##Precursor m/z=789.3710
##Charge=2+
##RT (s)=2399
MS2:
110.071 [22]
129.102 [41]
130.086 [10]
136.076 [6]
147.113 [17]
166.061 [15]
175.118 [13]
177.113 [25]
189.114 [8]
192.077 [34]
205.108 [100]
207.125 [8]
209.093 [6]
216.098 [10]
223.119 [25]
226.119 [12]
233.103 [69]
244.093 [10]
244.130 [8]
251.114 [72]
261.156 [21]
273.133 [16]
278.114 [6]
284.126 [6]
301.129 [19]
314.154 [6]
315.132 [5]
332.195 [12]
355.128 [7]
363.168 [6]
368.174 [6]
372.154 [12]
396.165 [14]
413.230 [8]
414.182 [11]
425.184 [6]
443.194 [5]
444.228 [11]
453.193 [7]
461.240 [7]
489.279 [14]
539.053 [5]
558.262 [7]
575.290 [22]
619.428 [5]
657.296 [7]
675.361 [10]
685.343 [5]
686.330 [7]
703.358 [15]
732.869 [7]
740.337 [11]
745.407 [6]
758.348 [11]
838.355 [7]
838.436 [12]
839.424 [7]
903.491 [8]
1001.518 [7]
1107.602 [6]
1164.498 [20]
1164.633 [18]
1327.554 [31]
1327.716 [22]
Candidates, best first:
1) [+42.0106]-AHYGGFTVQNEANK: 99%
Calculated mass: 1576.7270 Da; Precursor error: +0.3 ppm; Share of listed intensity explained: 43%; Source protein: Fibrinogen beta chain (FGB, P02675); Residues: 354-367; Observed mass: 1576.727 Da; Residues the ladder does not order: A1-H2, G4-Q9
Peaks accounted for: b2+ at 251.114, b2-H2O+ at 233.103, y1-H2O+ at 129.102, a2+ at 223.119, y5+ at 575.290, imm H at 110.071, y2+ at 261.156, y1+ at 147.113, b3-H2O+ at 396.165, y3+ at 332.195, internal-QNE at 372.154, b3+ at 414.182, y1-NH3+ at 130.086, y2-NH3+ at 244.130, b4-H2O+ at 453.193, y4+ at 461.240, y5-NH3+ at 558.262, imm Y at 136.076, internal-YGGF at 425.184, internal-YGG at 278.114, internal-GGFT at 363.168, internal-QNEA at 443.194, internal-NEA at 315.132, y6-H2O+ at 685.343

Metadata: The sample analysed here came from Homo sapiens. Conditions of this sample: clinical group: histologically normal; time: adult; material: colon; extract: SDS-PAGE gel protein fractionation; method: gel fractionation, LTQ Orbitrap Elite; fraction: 14. The peptides result from digestion with trypsin. The technique used to fragment the peptides was HCD.